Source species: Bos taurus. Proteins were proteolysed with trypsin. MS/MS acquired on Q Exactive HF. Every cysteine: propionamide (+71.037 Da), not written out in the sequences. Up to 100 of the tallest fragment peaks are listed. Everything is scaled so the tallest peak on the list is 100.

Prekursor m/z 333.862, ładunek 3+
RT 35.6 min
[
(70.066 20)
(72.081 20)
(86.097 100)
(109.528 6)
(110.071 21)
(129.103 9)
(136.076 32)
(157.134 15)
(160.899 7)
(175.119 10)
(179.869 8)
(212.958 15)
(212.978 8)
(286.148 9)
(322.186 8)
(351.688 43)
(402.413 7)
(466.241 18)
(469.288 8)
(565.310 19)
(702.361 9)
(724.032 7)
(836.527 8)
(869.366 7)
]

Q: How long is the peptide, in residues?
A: Peptide length = 8 residues.

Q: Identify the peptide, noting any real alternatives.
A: LALHVYQR
Estimated confidence: 98%

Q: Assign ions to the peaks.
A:
* 72.081 = V immonium
* 86.097 = L/I immonium
* 110.071 = H immonium
* 136.076 = Y immonium
* 157.134 = a2
* 175.119 = y1
* 286.148 = y2-NH3
* 322.186 = int(ALH)
* 351.688 = y5++
* 466.241 = y3
* 565.310 = y4
* 702.361 = y5